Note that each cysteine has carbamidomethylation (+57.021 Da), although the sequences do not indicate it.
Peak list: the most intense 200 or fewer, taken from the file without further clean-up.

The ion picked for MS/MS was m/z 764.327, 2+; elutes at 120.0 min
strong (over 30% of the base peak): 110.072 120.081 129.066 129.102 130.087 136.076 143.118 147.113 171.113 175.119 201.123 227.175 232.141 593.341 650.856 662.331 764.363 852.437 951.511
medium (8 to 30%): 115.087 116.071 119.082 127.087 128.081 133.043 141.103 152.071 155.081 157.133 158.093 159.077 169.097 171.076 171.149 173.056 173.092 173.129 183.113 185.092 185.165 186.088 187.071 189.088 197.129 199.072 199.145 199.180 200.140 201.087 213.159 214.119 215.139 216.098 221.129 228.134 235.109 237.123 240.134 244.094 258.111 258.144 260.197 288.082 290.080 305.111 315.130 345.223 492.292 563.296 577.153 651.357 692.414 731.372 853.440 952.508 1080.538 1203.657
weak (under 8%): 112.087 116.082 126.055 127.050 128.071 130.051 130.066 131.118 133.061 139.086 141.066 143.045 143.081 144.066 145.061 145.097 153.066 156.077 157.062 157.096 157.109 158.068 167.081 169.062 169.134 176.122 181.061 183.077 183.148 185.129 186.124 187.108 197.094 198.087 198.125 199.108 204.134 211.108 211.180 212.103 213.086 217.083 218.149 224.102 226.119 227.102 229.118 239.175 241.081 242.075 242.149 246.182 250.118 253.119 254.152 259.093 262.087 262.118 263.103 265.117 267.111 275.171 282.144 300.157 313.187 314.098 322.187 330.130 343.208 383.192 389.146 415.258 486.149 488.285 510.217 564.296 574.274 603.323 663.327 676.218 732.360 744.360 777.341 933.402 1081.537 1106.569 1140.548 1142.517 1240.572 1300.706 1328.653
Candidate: DGDCEVCVTFLGR
Match confidence: 90%
PTMs: only the fixed ones | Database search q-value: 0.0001 | Measured neutral mass: 1526.639 Da
Peaks accounted for:
112.087 R-NH3 immonium
120.081 F immonium
133.043 C(cam) immonium
145.061 a(2)+
157.109 y(1)-H2O+
158.093 y(1)-NH3+
173.056 b(2)+
175.119 y(1)+
176.122 y(1)+ iso1
232.141 y(2)+
288.082 b(3)+
345.223 y(3)+
389.146 int. CEV
492.292 y(4)+
577.153 b(5)+
593.341 y(5)+
676.218 b(6)+
692.414 y(6)+
852.437 y(7)+
853.440 y(7)+ iso1
951.511 y(8)+
952.508 y(8)+ iso1
1080.538 y(9)+
1081.537 y(9)+ iso1
1240.572 y(10)+

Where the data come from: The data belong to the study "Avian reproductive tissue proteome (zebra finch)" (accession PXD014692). Sample species: Taeniopygia guttata. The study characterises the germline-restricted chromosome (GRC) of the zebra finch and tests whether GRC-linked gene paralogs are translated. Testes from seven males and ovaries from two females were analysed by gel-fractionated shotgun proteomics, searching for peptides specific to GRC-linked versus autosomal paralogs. Experimental condition: run type: fraction series; extract: RIPA buffer protein extract, SDS-PAGE in-gel tryptic digest. Cleaved with trypsin. How were the spectra acquired? On Q Exactive, using HCD.